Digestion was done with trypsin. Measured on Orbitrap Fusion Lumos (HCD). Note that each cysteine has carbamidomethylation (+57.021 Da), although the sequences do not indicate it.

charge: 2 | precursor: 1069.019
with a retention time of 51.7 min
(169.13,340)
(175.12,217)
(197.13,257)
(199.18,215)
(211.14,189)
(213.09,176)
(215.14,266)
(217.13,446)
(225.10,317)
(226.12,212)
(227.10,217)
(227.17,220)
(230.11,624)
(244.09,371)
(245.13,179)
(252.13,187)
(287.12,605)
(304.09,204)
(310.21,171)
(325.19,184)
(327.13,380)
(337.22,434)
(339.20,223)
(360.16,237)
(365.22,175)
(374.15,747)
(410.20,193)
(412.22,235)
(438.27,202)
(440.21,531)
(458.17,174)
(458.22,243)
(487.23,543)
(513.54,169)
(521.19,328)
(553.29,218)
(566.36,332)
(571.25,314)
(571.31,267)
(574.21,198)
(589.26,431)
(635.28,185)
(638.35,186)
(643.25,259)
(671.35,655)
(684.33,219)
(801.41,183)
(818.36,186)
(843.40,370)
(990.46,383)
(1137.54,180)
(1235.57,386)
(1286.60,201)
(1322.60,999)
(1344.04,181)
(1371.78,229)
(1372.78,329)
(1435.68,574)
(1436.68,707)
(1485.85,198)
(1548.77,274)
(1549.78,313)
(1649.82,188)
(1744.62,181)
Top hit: LMDGATLLSSSAFGDALISHM (confidence 99%)
PTMs: none
Calculated mass: 2136.0231 Da
Share of listed intensity explained: 49%
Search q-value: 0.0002
Residues whose order the peaks leave open: L1-M2, G4-A5, S10-A12, G14-D15, A16-L17, H20-M21
Matched peaks:
y2 287.12
y3 374.15
y4 487.23
y6 671.35
y8 843.40
y9 990.46
y12 1235.57
y13 1322.60
y14 1435.68
y15 1548.77
y16 1649.82
b2 245.13
b3 360.16
b6 589.26
b6-H2O 571.25
b7-H2O 684.33
a2 217.13
internal GAT 230.11
internal DGA 244.09
internal MDG 304.09
y14 isotope 1436.68
y15 isotope 1549.78